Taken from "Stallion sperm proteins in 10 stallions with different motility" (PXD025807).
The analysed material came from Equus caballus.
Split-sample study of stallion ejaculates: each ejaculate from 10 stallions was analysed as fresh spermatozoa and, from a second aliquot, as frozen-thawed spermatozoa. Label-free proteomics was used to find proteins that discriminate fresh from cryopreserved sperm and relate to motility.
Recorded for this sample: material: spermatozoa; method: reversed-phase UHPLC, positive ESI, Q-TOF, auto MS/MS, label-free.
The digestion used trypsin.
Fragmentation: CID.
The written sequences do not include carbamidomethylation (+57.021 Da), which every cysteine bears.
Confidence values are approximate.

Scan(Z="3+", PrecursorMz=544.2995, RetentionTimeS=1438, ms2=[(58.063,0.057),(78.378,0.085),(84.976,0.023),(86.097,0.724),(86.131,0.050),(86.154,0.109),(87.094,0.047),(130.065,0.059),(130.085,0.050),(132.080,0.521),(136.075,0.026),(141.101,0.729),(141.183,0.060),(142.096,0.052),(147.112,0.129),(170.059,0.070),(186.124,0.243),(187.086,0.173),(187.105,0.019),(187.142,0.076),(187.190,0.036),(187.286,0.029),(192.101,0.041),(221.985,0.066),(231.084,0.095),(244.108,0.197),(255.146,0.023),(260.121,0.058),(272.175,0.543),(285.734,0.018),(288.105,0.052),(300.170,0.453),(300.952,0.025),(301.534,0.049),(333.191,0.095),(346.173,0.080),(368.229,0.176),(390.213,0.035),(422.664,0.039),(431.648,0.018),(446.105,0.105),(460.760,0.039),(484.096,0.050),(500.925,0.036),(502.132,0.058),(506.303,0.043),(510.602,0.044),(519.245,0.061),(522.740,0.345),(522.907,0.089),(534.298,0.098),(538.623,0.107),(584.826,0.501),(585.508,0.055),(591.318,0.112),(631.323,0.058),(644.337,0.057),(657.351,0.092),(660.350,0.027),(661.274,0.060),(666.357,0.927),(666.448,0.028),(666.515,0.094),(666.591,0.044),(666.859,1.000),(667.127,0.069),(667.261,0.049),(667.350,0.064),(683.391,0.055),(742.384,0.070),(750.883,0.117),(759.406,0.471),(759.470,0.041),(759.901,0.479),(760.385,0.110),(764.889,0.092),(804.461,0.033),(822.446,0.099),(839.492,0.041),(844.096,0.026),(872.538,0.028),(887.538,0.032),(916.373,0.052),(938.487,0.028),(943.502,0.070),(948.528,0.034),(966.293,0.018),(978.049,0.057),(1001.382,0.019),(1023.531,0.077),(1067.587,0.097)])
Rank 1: LWYTLDRPPVGWK 0.90
Mods: none
Monoisotopic mass: 1629.8667 Da
Precursor mass error: +6.1 ppm
Protein: NADH-cytochrome b5 reductase (CYB5R2, F7DV24)
Position in protein: 246-258
Protein's organism: Equus caballus
Order not fixed by the main ion series: L5-D6, P8-V10
Labelled peaks: 86.097 imm(L/I), 130.085 y1-NH3, 136.075 imm(Y), 147.112 y1, 272.175 a2, 300.170 b2, 333.191 y2, 390.213 y3, 534.298 y9++, 538.623 parent-NH3+++, 584.826 y10++, 657.351 y11-H2O++, 666.357 y11++, 683.391 y6, 750.883 y12-NH3++, 759.406 y12++, 839.492 y7, 1067.587 y9